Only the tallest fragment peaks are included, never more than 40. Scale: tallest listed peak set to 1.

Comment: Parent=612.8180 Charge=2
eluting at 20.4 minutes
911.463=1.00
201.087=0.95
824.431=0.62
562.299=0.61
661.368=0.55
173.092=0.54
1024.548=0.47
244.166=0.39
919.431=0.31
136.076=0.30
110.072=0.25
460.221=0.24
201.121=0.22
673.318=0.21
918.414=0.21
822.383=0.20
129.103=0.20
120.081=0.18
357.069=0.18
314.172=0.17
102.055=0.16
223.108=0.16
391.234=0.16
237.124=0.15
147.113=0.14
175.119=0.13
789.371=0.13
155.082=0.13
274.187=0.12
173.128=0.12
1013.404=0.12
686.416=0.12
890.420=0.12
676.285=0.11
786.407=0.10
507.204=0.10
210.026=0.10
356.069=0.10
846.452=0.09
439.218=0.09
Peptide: AELSYVGNFPK (very strong)
Modified residues: none | Calculated mass: 1223.6186 Da | Precursor error: +2.3 ppm | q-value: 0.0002 | From protein: Lipoprotein (VC_0973, Q9KTC9) | Order not fixed by the main ion series: A1-E2, G7-N8
Ion assignments:
102.06  imm(E)
120.08  imm(F)
129.10  y1-H2O+
136.08  imm(Y)
147.11  y1+
173.09  a2+
201.09  b2+
244.17  y2+
314.17  b3+
391.23  y3+
562.30  y5+
661.37  y6+
824.43  y7+
911.46  y8+
1024.55  y9+

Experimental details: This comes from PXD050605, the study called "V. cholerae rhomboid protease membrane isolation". Sample species: Vibrio cholerae O1 biovar El Tor str. N16961. Membrane fractions of Vibrio cholerae wild type, a glpG deletion mutant and an rssP insertion mutant were compared by label-free proteomics. The aim was to find proteins that need the rhomboid proteases GlpG or RssP for membrane localization. The sample was digested using trypsin. The mass spectrometer used for acquisition was Orbitrap Fusion Lumos.